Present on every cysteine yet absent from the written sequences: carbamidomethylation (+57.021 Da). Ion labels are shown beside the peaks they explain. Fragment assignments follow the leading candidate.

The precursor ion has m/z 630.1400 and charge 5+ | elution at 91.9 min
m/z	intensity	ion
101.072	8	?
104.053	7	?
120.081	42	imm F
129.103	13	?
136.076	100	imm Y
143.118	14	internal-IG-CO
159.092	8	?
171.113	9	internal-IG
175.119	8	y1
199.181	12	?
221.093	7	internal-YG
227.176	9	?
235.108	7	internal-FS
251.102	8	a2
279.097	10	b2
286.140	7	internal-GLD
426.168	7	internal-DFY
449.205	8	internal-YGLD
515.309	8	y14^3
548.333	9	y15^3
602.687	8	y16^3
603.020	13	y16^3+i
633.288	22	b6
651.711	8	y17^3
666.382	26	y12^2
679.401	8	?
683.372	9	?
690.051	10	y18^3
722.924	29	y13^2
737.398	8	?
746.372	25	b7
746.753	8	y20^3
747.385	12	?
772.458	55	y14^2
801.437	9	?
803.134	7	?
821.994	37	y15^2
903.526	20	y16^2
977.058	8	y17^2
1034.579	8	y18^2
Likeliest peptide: YDPSIGIYGLDFYVVLGRPGFSIADKKR
Assignment confidence: 0.90
PTMs: none | Calculated monoisotopic mass: 3145.6601 Da | Explained intensity: 83% | Protein match: Large ribosomal subunit protein uL5 (RPL11, P62913) | Location: 119-146 | Organism: Homo sapiens | Measured neutral mass: 3145.664 Da

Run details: This one is from Homo sapiens. The sample: extract: K-GG peptide immunoprecipitation. Digestion: trypsin. Precursors were fragmented using HCD.